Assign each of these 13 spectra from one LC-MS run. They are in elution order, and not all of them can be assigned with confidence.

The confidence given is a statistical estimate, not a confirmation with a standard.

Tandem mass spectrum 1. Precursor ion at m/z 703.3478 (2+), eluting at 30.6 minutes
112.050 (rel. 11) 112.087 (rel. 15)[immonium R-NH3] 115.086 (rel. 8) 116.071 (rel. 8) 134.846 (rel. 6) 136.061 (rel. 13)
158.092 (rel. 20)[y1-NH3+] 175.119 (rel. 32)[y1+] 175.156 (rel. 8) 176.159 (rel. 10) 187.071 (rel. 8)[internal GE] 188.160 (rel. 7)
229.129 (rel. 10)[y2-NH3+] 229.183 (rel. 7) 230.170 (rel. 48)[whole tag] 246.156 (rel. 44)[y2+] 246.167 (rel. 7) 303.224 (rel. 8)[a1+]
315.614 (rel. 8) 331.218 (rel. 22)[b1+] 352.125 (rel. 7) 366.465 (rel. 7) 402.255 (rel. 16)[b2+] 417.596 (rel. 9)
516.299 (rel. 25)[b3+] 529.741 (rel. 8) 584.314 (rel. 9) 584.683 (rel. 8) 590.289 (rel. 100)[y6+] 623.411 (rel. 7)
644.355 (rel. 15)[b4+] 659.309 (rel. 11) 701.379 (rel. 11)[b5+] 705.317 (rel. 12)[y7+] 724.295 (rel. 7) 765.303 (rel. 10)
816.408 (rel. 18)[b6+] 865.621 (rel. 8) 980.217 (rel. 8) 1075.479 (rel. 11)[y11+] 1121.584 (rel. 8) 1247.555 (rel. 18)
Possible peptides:
  [+229.1629]-TANQGN[+0.9840]GTGEAR, confident, 99%
Bonds covered: 8 of 11 | Taxon: Homo sapiens | Residues the ladder does not order: G7-E10

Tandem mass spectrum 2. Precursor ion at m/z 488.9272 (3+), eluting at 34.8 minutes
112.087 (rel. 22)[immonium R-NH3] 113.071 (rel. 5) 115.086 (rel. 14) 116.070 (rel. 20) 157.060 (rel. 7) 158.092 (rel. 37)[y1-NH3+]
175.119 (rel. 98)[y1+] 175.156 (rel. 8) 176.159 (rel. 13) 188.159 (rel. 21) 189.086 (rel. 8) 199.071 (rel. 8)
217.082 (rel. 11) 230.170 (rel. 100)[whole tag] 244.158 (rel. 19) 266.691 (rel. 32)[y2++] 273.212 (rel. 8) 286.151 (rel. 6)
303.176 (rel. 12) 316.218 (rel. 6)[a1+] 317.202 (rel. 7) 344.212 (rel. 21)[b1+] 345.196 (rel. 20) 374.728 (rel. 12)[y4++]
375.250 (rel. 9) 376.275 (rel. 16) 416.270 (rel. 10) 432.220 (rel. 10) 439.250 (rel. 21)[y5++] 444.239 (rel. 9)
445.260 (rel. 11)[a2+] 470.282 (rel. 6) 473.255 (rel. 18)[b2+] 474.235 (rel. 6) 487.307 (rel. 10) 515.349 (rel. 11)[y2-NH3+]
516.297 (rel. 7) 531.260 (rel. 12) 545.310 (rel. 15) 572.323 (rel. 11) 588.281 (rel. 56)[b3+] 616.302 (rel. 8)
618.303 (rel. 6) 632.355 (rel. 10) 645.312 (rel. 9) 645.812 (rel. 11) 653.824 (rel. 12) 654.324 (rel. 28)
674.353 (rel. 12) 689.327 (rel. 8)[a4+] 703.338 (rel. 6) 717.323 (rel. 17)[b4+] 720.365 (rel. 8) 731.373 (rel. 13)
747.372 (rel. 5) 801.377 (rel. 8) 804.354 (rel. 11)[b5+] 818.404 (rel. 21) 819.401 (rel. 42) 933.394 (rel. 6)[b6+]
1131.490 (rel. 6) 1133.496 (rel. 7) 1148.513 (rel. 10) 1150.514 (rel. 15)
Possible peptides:
  [+229.1629]-NEN[+0.9840]ESEK[+229.1629]R, probable, 85%
  [+229.1629]-N[+0.9840]ENESEK[+229.1629]R, unlikely, 10%
The fragments leave the site open.
Bonds covered: 7 of 7 | Residues the ladder does not order: none

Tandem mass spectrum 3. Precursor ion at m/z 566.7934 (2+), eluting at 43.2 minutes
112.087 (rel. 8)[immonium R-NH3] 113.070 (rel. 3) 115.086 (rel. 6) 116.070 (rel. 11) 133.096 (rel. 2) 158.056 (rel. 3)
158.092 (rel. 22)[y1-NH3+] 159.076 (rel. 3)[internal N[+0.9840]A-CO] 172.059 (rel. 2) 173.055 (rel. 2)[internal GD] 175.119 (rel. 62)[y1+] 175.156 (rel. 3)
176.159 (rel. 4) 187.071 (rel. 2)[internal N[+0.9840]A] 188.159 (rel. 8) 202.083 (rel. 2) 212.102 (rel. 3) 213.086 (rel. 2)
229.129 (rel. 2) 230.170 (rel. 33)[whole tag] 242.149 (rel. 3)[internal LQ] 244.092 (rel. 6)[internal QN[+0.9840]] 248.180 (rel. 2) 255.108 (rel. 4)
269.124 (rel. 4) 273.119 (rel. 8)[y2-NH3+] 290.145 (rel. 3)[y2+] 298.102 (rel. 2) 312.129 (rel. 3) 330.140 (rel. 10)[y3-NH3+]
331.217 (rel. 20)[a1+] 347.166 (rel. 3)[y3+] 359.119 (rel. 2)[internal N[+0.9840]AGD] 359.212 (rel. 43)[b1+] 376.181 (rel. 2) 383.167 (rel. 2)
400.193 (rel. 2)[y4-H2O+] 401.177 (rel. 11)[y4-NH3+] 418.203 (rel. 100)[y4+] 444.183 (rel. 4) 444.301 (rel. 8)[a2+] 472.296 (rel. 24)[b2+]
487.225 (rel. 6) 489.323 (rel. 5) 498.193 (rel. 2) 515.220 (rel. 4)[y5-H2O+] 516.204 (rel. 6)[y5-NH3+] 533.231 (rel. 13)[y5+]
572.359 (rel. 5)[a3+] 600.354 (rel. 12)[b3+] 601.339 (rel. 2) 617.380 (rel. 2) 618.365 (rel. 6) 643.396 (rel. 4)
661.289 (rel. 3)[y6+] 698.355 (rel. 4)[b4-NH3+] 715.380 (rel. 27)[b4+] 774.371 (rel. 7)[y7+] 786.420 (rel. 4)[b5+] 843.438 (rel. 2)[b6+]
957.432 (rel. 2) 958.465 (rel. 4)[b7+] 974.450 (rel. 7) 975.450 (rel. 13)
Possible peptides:
  [+229.1629]-ELQN[+0.9840]AGDR, confident, 99%
Bonds covered: 7 of 7 | Taxon: Homo sapiens | Residues the ladder does not order: none

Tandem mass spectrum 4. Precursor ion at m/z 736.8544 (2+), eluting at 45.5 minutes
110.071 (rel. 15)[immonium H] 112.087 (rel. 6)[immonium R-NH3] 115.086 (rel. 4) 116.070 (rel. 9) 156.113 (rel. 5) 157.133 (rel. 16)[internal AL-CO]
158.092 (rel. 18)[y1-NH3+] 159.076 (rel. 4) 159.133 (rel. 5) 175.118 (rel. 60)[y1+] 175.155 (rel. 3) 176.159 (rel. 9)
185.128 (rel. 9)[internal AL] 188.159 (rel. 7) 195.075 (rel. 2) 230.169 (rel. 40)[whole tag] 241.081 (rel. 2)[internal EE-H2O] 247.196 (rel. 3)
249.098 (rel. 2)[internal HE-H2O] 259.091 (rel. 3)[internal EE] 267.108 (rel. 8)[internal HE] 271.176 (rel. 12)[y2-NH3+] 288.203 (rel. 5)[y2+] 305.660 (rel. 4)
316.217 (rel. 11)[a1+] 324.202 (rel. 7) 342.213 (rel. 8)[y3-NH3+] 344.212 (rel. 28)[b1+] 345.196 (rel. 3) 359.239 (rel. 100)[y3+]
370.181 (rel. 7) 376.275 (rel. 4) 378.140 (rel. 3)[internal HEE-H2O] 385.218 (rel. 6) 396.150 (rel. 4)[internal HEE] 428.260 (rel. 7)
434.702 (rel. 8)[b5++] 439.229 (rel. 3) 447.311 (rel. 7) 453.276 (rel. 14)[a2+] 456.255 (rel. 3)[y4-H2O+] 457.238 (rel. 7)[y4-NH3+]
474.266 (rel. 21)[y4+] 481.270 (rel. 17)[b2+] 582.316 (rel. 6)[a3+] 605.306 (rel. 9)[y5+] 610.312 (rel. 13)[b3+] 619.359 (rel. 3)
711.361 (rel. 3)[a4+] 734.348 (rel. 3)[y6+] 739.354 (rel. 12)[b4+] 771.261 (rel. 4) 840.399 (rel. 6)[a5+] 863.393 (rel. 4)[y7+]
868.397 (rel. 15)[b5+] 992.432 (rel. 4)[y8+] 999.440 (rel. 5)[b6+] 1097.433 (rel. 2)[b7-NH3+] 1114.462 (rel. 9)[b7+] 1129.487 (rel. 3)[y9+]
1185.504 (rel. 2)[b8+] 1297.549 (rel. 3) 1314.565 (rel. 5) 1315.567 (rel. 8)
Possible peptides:
  [+229.1629]-NHEEEMN[+0.9840]ALR, confident, 99%
Bonds covered: 9 of 9 | Residues the ladder does not order: none

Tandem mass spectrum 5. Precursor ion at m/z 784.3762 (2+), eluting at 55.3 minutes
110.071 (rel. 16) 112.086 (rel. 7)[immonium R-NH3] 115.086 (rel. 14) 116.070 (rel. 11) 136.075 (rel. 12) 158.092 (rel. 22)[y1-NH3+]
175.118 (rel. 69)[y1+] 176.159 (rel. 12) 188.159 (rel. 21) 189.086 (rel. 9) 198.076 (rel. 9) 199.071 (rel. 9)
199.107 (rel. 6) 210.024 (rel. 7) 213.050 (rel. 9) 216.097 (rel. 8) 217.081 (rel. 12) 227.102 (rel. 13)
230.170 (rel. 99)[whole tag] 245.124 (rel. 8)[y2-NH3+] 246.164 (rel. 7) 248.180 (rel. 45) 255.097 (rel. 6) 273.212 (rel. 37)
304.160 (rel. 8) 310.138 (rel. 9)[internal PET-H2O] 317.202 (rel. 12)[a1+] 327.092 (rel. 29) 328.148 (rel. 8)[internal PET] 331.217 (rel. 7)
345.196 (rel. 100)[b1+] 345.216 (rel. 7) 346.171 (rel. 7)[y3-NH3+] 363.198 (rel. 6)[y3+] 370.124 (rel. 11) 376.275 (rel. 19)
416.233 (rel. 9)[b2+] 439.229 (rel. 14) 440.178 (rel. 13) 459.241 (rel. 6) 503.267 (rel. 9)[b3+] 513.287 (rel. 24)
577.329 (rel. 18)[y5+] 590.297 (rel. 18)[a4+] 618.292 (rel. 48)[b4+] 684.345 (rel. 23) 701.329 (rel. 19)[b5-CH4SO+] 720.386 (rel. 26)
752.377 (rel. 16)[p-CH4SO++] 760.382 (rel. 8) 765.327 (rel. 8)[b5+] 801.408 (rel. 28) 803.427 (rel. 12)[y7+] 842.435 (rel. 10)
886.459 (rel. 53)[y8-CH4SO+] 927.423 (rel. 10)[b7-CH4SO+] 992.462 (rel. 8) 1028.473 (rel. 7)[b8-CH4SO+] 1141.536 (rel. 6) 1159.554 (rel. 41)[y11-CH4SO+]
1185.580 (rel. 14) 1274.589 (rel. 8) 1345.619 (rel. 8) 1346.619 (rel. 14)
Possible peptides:
  [+229.1629]-N[+0.9840]ASDM[+15.9949]PETITSR, confident, 99%
Bonds covered: 8 of 11 | Taxon: Homo sapiens | Residues the ladder does not order: P6-E7, T8-I9, T10-S11

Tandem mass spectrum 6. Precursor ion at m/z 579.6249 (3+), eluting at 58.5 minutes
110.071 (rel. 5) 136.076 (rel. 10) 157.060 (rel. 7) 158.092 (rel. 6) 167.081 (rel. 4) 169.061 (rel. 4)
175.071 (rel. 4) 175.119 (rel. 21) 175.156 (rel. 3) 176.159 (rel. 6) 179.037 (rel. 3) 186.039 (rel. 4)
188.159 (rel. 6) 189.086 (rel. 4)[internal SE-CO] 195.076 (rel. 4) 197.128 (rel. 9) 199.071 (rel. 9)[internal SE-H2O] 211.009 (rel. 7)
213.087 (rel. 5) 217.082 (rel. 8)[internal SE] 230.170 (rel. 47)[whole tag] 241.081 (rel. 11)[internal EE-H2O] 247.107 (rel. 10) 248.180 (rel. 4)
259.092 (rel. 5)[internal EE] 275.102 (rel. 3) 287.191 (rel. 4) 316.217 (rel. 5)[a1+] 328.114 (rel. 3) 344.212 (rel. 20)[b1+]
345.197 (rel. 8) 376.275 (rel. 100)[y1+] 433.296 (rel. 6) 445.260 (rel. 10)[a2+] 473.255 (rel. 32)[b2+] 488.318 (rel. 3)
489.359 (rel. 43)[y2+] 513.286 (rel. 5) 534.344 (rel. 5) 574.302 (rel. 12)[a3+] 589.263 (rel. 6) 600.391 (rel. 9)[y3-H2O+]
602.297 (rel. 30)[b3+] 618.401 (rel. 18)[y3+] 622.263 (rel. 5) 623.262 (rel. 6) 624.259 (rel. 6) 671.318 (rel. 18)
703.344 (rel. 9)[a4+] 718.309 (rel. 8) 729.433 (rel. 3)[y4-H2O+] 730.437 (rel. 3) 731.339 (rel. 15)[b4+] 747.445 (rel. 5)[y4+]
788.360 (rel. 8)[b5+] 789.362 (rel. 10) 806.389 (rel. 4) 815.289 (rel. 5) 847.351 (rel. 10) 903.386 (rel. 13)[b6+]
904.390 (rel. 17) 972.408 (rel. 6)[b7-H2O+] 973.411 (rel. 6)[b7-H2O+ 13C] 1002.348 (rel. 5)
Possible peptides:
  [+229.1629]-NEEEGN[+0.9840]SEEIK[+229.1629], confident, 99%
Bonds covered: 10 of 10 | Taxon: Homo sapiens | Residues the ladder does not order: none

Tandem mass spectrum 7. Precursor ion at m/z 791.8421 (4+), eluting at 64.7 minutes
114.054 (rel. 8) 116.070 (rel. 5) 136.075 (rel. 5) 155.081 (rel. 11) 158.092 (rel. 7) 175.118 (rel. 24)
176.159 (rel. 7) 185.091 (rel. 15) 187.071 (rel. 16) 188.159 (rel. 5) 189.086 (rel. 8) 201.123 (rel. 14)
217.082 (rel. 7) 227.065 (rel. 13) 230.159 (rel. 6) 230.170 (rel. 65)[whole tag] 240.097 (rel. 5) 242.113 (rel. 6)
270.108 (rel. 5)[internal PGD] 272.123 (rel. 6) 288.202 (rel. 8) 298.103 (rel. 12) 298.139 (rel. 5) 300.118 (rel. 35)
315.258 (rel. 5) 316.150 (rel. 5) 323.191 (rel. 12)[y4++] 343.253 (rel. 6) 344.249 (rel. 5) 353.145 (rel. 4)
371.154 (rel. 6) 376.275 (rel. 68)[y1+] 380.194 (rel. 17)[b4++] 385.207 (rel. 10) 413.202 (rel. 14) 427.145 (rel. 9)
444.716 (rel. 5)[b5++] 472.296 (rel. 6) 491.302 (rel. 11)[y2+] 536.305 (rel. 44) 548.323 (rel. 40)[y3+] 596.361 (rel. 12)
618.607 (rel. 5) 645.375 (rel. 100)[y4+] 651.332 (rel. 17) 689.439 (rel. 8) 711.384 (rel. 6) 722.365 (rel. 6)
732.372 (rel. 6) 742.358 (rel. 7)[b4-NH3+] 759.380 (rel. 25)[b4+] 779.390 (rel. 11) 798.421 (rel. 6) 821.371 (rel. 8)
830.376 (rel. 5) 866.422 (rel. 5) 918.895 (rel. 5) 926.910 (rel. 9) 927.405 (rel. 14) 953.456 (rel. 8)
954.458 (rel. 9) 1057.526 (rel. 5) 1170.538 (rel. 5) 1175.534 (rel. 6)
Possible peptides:
  [+229.1629]-REEDEPEERSGDET[+79.9663]PGS[+79.9663]EVPGDK[+229.1629] selected as M+2, possible, 50%
  [+229.1629]-REEDEPEERS[+79.9663]GDET[+79.9663]PGSEVPGDK[+229.1629] selected as M+2, unlikely, 30%
  [+229.1629]-REEDEPEERS[+79.9663]GDETPGS[+79.9663]EVPGDK[+229.1629] selected as M+2, unlikely, 5%
The fragments leave the site open.
Taxon: Homo sapiens

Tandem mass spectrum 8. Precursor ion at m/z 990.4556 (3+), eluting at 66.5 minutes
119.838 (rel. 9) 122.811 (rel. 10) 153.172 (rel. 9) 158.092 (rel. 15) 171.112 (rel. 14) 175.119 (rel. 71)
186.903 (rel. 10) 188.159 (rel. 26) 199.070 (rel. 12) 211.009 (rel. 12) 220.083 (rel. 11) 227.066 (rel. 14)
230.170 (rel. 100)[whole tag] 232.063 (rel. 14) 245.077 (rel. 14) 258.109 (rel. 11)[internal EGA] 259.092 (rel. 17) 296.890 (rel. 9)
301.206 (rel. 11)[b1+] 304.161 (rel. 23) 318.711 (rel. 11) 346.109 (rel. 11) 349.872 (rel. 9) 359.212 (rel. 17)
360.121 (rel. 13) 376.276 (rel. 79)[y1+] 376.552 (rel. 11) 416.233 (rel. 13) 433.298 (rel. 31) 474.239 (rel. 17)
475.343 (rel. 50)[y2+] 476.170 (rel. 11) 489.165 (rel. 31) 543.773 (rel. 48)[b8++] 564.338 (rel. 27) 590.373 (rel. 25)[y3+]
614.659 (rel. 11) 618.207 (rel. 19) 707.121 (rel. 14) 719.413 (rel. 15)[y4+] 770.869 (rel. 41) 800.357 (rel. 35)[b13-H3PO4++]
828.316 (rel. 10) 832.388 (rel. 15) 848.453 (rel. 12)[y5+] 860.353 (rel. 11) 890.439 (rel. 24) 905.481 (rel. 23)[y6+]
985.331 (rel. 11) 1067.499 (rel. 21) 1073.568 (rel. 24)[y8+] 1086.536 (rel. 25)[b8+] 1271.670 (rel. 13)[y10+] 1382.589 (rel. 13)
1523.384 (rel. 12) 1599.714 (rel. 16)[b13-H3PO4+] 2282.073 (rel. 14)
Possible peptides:
  [+229.1629]-ARQEEGADAS[+79.9663]EEDPTPAGEEDVK[+229.1629] selected as M+1, probable, 90%
Bonds covered: 10 of 22 | Taxon: Homo sapiens | Residues the ladder does not order: R2-D8, A9-D13, P14-T15, P16-A17

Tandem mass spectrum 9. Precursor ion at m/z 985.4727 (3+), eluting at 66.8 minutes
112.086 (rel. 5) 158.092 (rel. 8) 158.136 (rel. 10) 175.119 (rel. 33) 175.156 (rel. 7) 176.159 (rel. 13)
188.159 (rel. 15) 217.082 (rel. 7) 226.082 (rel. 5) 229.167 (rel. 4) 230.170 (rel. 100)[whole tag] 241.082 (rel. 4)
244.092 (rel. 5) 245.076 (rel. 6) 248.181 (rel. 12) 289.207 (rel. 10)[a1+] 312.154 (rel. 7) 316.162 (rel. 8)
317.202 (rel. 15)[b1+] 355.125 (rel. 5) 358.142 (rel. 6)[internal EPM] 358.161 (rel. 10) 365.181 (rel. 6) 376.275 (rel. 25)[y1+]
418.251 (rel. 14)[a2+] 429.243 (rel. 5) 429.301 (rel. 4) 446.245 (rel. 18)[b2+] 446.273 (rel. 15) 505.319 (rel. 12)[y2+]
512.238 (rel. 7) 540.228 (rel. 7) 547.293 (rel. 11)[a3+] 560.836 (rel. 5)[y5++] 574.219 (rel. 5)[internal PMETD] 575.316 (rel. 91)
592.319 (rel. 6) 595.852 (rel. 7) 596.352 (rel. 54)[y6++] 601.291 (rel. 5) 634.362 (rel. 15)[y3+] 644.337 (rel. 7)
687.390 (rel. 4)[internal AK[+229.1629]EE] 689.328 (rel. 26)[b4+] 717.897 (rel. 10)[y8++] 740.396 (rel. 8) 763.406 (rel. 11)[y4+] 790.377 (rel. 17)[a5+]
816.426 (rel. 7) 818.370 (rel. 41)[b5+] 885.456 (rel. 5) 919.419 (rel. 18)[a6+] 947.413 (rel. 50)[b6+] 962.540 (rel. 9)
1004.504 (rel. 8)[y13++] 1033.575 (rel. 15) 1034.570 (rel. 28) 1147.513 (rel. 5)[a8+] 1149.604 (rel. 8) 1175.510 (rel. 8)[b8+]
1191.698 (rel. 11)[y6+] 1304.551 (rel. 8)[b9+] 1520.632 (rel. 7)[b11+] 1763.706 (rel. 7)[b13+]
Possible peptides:
  [+229.1629]-SEENEEPMETDQN[+0.9840]AK[+229.1629]EEEK[+229.1629], probable, 95%
Bonds covered: 14 of 18 | Taxon: Homo sapiens | Residues the ladder does not order: E3-N4, P7-M8, T10-D11, Q12-N13

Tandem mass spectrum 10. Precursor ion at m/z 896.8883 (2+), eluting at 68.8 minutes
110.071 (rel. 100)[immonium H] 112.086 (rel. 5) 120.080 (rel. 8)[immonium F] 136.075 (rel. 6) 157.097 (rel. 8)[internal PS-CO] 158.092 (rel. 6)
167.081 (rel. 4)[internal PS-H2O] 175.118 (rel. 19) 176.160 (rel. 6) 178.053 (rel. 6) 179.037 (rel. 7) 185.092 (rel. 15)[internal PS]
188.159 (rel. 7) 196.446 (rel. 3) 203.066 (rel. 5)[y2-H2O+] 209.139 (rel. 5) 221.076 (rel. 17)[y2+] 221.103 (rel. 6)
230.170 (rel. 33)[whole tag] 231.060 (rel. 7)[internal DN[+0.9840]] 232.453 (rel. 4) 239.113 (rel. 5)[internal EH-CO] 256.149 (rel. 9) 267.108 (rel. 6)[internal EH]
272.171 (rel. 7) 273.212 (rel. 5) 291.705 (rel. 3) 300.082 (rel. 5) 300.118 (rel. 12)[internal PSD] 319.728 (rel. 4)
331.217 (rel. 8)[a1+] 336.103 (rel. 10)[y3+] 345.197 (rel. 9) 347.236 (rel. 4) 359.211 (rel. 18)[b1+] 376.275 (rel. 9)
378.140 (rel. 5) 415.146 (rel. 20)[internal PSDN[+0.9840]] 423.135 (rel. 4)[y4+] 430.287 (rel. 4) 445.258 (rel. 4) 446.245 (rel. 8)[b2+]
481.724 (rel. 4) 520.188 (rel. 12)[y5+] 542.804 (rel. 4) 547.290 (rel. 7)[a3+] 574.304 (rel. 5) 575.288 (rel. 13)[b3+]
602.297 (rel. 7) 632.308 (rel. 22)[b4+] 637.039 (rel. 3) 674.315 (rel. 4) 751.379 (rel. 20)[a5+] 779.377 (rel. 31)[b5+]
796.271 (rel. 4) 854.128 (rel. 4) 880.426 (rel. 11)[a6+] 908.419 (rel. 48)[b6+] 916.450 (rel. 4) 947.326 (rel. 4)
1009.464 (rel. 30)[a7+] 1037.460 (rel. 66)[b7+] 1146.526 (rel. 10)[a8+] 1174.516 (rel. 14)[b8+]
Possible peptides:
  [+229.1629]-ESEGFEEHVPSDN[+0.9840]S, confident, 98%
Bonds covered: 12 of 13 | Taxon: Homo sapiens | Residues the ladder does not order: N13-S14

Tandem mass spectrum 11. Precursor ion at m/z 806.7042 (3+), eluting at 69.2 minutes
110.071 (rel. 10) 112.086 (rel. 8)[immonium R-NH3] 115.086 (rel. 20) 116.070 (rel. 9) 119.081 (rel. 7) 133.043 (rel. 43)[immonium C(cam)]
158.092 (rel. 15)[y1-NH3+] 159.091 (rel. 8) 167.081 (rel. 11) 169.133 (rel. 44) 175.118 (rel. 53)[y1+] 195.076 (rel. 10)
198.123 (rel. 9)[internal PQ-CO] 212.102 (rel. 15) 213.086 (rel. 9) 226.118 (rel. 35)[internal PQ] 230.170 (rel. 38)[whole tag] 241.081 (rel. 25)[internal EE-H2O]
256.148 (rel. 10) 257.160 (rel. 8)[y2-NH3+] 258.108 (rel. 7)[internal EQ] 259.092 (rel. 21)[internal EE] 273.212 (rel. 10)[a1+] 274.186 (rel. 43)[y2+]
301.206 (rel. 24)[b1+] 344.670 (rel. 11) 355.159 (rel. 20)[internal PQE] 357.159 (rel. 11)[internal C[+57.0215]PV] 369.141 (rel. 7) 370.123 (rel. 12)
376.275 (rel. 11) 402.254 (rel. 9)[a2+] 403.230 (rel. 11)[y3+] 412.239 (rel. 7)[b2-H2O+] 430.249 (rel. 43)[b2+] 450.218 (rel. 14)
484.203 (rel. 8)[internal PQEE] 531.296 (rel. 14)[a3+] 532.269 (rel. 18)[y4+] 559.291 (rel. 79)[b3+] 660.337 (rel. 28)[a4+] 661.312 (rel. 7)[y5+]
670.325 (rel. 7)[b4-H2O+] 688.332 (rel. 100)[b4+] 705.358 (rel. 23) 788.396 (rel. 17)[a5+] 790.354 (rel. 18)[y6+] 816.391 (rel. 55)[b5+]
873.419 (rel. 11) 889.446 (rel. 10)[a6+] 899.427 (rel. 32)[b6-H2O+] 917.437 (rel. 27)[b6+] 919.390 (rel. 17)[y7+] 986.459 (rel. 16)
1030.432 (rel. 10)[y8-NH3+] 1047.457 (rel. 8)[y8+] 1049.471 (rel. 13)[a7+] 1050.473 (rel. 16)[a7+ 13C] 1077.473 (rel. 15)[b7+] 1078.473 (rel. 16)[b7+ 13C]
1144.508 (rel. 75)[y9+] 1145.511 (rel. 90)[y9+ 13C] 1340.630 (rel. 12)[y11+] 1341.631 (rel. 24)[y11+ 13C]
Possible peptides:
  [+229.1629]-AEEEQTC[+57.0215]PVPQEEEEEVR selected as M+1, confident, 99%
Bonds covered: 16 of 17 | Taxon: Homo sapiens | Residues the ladder does not order: P8-V9

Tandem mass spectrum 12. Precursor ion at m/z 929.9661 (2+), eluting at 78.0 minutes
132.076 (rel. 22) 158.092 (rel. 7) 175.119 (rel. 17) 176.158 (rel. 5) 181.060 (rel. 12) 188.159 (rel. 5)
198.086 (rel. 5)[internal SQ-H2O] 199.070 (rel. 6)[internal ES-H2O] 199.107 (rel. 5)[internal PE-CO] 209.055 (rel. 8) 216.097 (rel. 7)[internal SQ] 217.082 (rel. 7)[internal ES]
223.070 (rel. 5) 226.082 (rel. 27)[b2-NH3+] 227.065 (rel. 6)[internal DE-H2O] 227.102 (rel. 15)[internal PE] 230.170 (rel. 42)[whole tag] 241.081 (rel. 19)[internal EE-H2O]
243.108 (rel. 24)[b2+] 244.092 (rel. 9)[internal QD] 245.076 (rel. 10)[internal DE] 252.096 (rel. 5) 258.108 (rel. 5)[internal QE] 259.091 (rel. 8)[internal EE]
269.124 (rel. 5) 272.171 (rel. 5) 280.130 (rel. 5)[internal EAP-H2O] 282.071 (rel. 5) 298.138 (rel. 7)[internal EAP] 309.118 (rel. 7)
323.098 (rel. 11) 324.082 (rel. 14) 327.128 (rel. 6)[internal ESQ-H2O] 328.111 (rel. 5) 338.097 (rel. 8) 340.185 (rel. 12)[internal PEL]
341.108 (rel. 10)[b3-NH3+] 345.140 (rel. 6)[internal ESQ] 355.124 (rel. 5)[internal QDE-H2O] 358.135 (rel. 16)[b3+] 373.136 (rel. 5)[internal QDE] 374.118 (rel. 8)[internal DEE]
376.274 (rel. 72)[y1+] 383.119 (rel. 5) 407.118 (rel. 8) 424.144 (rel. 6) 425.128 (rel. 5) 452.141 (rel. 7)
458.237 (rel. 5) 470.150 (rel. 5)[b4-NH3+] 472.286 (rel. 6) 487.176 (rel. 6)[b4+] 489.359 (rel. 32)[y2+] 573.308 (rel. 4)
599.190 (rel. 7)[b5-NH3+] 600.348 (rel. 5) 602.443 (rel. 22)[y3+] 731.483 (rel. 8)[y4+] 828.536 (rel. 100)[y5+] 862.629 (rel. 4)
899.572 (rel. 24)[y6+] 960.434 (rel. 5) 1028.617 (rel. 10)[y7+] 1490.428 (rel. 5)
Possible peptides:
  NQDEESQEAPELLK[+229.1629], confident, 99%
Bonds covered: 10 of 13 | Taxon: Homo sapiens | Residues the ladder does not order: N1-Q2, E5-Q7

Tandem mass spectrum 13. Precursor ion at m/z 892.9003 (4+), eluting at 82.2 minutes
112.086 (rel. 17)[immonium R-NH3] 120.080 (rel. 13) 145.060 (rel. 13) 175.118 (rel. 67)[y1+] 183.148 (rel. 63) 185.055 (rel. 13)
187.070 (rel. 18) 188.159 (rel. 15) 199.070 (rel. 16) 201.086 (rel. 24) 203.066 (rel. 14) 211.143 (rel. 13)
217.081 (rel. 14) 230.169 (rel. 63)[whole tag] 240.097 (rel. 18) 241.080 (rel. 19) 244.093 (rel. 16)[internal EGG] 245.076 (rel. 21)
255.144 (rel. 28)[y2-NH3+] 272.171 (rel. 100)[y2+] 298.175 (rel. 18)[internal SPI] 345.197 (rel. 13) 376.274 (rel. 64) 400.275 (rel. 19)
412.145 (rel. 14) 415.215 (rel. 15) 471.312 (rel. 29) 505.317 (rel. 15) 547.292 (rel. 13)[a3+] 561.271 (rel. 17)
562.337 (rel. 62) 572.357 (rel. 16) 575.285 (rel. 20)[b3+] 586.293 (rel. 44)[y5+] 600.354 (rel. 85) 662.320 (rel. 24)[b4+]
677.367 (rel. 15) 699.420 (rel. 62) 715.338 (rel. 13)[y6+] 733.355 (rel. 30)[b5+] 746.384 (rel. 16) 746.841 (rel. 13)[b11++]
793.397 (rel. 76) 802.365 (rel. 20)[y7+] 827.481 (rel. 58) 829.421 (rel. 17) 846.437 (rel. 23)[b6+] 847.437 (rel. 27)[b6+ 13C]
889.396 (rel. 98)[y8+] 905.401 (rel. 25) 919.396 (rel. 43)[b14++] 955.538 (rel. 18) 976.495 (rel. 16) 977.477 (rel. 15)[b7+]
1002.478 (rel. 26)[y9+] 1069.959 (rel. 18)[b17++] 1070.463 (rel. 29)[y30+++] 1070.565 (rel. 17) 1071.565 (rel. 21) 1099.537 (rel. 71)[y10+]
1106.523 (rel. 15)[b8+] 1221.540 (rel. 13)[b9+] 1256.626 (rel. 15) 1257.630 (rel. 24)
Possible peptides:
  [+229.1629]-ESESALMEDRDESEVSDEGGSPISSEGQEPR selected as M+1, confident, 99%
Bonds covered: 19 of 30 | Taxon: Homo sapiens | Residues the ladder does not order: S2-E3, R10-D11, E12-E14, V15-D17, E18-S21, G27-E29

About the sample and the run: The sample is from Homo sapiens. Recorded for this sample: strain: KKU-213; material: biliary tract cancer cells; extract: whole proteome. Proteins were cut into peptides with trypsin. The mass spectrometer used for acquisition was Q Exactive.